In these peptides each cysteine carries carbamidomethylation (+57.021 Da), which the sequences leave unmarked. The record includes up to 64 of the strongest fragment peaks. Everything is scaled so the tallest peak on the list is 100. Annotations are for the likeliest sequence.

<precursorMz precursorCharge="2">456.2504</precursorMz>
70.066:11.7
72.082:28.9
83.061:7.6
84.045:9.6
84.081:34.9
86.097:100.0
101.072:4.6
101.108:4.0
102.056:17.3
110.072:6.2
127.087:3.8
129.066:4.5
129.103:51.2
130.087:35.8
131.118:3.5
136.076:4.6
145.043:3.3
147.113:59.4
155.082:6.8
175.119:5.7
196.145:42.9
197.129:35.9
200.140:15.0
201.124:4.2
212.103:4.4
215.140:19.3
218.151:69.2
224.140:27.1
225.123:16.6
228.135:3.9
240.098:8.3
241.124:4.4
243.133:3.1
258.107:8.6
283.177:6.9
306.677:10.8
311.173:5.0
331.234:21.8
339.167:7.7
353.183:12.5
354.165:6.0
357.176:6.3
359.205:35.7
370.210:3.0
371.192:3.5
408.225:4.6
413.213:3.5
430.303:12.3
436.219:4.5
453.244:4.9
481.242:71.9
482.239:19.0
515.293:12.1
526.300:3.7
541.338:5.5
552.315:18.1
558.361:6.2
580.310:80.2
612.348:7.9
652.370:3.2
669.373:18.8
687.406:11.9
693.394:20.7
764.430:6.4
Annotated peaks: {"175.12": "y1+ +R", "359.21": "y3+ +PS", "515.29": "y5+ +GV", "612.35": "y6+ +P", "306.68": "y6++", "669.37": "y7+ +G", "243.13": "b2+ +EL", "225.12": "b2-H2O+", "436.22": "b5-H2O+", "102.06": "a1+", "215.14": "a2+", "212.10": "internal-GPG", "311.17": "internal-GPGV", "70.07": "immonium P", "72.08": "immonium V", "84.05": "immonium E-H2O", "86.10": "immonium L/I"}
Call: ELGPGVPSR, confident
Elemental formula: C39H66N12O13
Calculated monoisotopic mass: 910.4872 Da
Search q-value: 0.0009
Measured neutral mass: 910.486 Da

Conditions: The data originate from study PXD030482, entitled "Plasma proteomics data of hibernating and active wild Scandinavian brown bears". Sample: Ursus arctos arctos. Sample details: material: blood plasma (EDTA); extract: 50K MWCO filter permeate. Proteins were subjected to digestion with trypsin. The fragmentation method was HCD, and the measurements were made on Q Exactive HF.